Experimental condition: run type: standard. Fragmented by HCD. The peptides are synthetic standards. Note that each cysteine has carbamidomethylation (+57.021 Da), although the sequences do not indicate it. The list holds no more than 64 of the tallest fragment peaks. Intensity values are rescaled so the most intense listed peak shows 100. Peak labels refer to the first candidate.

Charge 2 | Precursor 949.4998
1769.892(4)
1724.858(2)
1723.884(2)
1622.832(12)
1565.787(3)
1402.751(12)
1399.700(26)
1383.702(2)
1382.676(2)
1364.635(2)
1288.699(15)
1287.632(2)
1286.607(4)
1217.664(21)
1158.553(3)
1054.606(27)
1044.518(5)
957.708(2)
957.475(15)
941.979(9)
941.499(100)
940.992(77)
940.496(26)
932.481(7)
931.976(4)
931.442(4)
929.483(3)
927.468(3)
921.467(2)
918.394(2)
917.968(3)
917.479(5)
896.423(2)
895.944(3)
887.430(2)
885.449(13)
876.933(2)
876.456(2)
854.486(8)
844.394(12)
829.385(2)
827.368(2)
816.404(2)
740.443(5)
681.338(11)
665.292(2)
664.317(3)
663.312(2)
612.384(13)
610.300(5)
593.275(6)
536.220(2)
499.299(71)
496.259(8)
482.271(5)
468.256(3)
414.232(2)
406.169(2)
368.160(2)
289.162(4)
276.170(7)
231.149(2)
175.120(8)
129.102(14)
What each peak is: 175.120 (y1), 276.170 (b2), 289.162 (y2), 368.160 (int. FGY), 406.169 (int. GYNA), 482.271 (y4-NH3), 496.259 (b4), 499.299 (y4), 593.275 (b5-NH3), 610.300 (b5), 612.384 (y5), 663.312 (b6-H2O), 664.317 (b6-NH3), 681.338 (b6), 740.443 (y6), 816.404 (a7), 827.368 (b7-NH3), 844.394 (b7), 854.486 (y7), 876.456 (y15-H2O 2+), 876.933 (y15-NH3 2+), 885.449 (y15 2+), 929.483 (a8), 940.496 (precursor-H2O 2+), 940.992 (precursor-NH3 2+), 941.499 (y8), 957.475 (b8), 1044.518 (b9), 1054.606 (y9), 1158.553 (b10), 1217.664 (y10), 1286.607 (b11), 1288.699 (y11), 1382.676 (b12-NH3), 1399.700 (b12), 1402.751 (y12), 1565.787 (y13), 1622.832 (y14), 1723.884 (b15), 1769.892 (y15)
Candidates:
#1 KFGYNAYLSNQLPLNR [99%]
Modified residues: none; Chemical formula: C87H132N24O24; Share of listed intensity explained: 87%; Cleavages seen: 14 of 15; Precursor neutral mass: 1896.985 Da; Stretches of unproven order: P13-L14